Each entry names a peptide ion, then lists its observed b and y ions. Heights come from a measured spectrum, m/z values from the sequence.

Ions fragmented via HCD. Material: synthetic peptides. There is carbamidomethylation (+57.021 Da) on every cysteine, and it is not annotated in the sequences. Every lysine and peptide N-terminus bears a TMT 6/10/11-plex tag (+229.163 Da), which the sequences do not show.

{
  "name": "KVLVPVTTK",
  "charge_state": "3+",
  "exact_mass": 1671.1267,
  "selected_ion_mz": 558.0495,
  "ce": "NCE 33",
  "MZ": [294.218,343.752,376.276,387.750,400.294,437.284,449.828,477.323,498.355,547.889,578.371,587.428,598.413,677.440,686.497,774.492,799.581,873.561,898.649],
  "intensity": [2,10,11,17,66,1,100,9,3,10,29,2,4,7,2,59,8,6,15],
  "ion": ["b(1)^2","b(2)^2","y(1)","y(5)^2","b(3)^2","y(6)^2","b(4)^2","y(2)","b(5)^2","b(6)^2","y(3)","b(1)","b(7)^2","y(4)","b(2)","y(5)","b(3)","y(6)","b(4)"]
}

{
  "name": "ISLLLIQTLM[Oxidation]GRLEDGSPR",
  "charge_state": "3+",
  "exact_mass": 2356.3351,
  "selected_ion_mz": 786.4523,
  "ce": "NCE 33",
  "MZ": [175.119,272.172,343.254,359.204,416.225,430.286,493.754,531.252,543.370,656.454,660.295,738.367,769.539,773.379,792.989,794.909,849.531,851.451,882.623,907.993,914.052,964.535,971.566,1000.077,1008.051,1010.681,1043.593,1092.119,1111.729],
  "intensity": [11,8,24,2,100,9,6,10,13,27,3,1,37,7,2,2,1,3,19,2,4,3,27,2,9,6,6,2,4],
  "ion": ["y(1)","y(2)","b(1)","y(3)","y(4)","b(2)","y(9)^2","y(5)","b(3)","b(4)","y(6)","y(13)^2","b(5)","y(7)","b(12)^2","y(14)^2","b(13)^2","y(15)^2","b(6)","y(16)^2","b(14)^2","y(17)^2","b(15)^2","b(16)^2","y(18)^2","b(7)","b(17)^2","b(18)^2","b(8)"]
}

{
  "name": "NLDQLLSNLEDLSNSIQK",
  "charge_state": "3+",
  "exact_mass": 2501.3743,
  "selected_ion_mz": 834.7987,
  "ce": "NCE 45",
  "MZ": [344.213,376.276,457.297,504.334,572.324,617.418,700.383,704.450,813.467,818.493,905.525,926.551,1013.583,1127.626],
  "intensity": [21,50,15,38,78,11,100,11,63,5,8,12,6,6],
  "ion": ["b(1)","y(1)","b(2)","y(2)","b(3)","y(3)","b(4)","y(4)","b(5)","y(5)","y(6)","b(6)","b(7)","b(8)"]
}

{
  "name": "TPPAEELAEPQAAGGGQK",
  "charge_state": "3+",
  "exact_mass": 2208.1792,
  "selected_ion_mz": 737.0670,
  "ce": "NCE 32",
  "MZ": [331.218,373.722,376.276,473.269,504.334,521.796,561.356,596.361,618.377,675.399,725.403,746.436,817.473,854.446,945.531,967.530,1038.567,1042.584,1167.609,1171.627,1242.664],
  "intensity": [12,3,35,3,11,98,17,15,27,91,24,56,40,77,9,25,28,70,100,6,3],
  "ion": ["b(1)","y(6)^2","y(1)","y(8)^2","y(2)","y(9)^2","y(3)","b(4)","y(4)","y(5)","b(5)","y(6)","y(7)","b(6)","y(8)","b(7)","b(8)","y(9)","b(9)","y(10)","y(11)"]
}

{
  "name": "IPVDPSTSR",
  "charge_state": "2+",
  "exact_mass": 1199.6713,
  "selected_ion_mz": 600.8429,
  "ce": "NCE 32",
  "MZ": [175.119,343.254,539.375,547.283,654.402,662.310,858.432,1026.567],
  "intensity": [6,36,2,100,54,1,32,2],
  "ion": ["y(1)","b(1)","b(3)","y(5)","b(4)","y(6)","y(8)","b(8)"]
}

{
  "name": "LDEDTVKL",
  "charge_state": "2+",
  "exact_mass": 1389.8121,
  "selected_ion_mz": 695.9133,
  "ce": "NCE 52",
  "MZ": [132.102,343.254,458.281,489.360,587.324,588.428,630.366,689.476,702.351,803.398,902.467],
  "intensity": [1,49,100,26,19,5,16,5,97,11,2],
  "ion": ["y(1)","b(1)","b(2)","y(2)","b(3)","y(3)","b(7)^2","y(4)","b(4)","b(5)","b(6)"]
}

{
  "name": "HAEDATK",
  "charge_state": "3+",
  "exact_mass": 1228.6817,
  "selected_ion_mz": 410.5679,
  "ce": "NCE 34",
  "MZ": [184.118,219.637,239.165,284.158,341.672,367.229,376.276,377.190,438.266,477.323,548.361,567.309,663.387,682.336,753.373],
  "intensity": [26,16,2,38,100,100,89,5,43,79,31,16,29,33,3],
  "ion": ["b(1)^2","b(2)^2","y(2)^2","b(3)^2","b(4)^2","b(1)","y(1)","b(5)^2","b(2)","y(2)","y(3)","b(3)","y(4)","b(4)","b(5)"]
}

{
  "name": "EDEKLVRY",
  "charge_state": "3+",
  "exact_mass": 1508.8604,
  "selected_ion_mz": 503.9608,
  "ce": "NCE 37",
  "MZ": [182.081,338.182,359.213,454.300,474.240,480.774,518.821,537.316,550.335,576.335,586.850,603.282],
  "intensity": [6,10,11,14,62,100,46,100,5,20,67,17],
  "ion": ["y(1)","y(2)","b(1)","y(5)^2","b(2)","b(4)^2","y(6)^2","b(5)^2","y(4)","y(7)^2","b(6)^2","b(3)"]
}

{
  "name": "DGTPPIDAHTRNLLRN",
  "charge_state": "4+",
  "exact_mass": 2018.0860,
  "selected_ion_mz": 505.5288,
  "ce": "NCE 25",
  "MZ": [365.544,402.219,403.886,443.764,473.932,502.262,503.266,506.283,512.294,547.812,600.319,605.326,661.868,710.394,758.921],
  "intensity": [4,5,2,1,6,5,99,100,7,14,1,54,31,93,6],
  "ion": ["y(9)^3","b(2)","y(10)^3","y(7)^2","y(12)^3","b(12)^3","b(3)","y(13)^3","y(8)^2","y(9)^2","b(4)","y(10)^2","y(11)^2","y(12)^2","y(13)^2"]
}

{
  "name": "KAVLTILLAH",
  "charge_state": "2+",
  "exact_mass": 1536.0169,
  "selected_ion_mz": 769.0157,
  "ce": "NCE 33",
  "MZ": [156.077,227.114,340.198,453.282,486.336,542.878,566.366,587.428,599.420,655.962,658.465,667.414,691.481,757.534,870.618,971.665,1084.749,1197.833,1310.918,1381.955],
  "intensity": [100,31,12,4,21,53,2,6,98,48,3,1,24,5,5,9,11,19,18,18],
  "ion": ["y(1)","y(2)","y(3)","y(4)","b(5)^2","b(6)^2","y(5)","b(1)","b(7)^2","b(8)^2","b(2)","y(6)","b(9)^2","b(3)","b(4)","b(5)","b(6)","b(7)","b(8)","b(9)"]
}

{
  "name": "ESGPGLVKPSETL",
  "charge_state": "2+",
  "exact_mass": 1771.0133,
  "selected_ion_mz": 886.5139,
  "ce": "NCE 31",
  "MZ": [233.150,359.213,446.245,503.266,546.277,613.879,635.384,657.341,662.405,705.922,770.425,820.967,869.493,903.535,1002.603,1115.687,1172.709,1226.751,1269.762,1326.783,1413.815],
  "intensity": [2,39,21,22,18,100,2,8,2,8,51,19,20,21,7,2,1,7,5,4,6],
  "ion": ["y(2)","b(1)","b(2)","b(3)","y(5)","b(8)^2","y(10)^2","b(5)","b(9)^2","b(10)^2","b(6)","b(12)^2","b(7)","y(6)","y(7)","y(8)","y(9)","b(8)","y(10)","y(11)","y(12)"]
}

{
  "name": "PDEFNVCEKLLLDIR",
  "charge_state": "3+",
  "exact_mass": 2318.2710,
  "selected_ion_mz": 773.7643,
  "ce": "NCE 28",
  "MZ": [175.119,288.203,442.250,550.374,571.292,789.405,845.947,902.489,939.521,959.031,1016.545,1073.087],
  "intensity": [5,100,5,1,1,2,2,2,2,1,46,1],
  "ion": ["y(1)","y(2)","b(2)","y(7)^2","b(3)","b(9)^2","b(10)^2","b(11)^2","y(13)^2","b(12)^2","b(13)^2","b(14)^2"]
}

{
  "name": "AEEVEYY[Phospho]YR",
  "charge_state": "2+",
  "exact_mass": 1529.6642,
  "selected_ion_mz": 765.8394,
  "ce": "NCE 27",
  "MZ": [175.119,301.207,338.182,430.250,559.292,581.212,658.361,744.275,787.404,873.318,950.467,972.386,1101.429,1193.496,1230.471,1356.560],
  "intensity": [81,50,17,57,58,11,49,67,100,17,35,26,13,21,12,25],
  "ion": ["y(1)","b(1)","y(2)","b(2)","b(3)","y(3)","b(4)","y(4)","b(5)","y(5)","b(6)","y(6)","y(7)","b(7)","y(8)","b(8)"]
}

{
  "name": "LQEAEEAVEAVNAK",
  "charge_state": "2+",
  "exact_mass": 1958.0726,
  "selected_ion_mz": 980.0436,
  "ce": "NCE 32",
  "MZ": [343.254,376.276,447.313,471.313,561.356,600.355,660.424,671.393,731.461,800.435,860.504,929.478,959.572,1000.515,1030.609,1099.583,1159.652,1228.626,1288.695,1299.663,1359.732,1398.731,1488.774,1512.774,1616.833],
  "intensity": [86,100,57,57,100,71,43,43,71,57,71,71,43,71,57,57,29,57,29,43,29,43,14,14,29],
  "ion": ["b(1)","y(1)","y(2)","b(2)","y(3)","b(3)","y(4)","b(4)","y(5)","b(5)","y(6)","b(6)","y(7)","b(7)","y(8)","b(8)","y(9)","b(9)","y(10)","b(10)","y(11)","b(11)","y(12)","b(12)","y(13)"]
}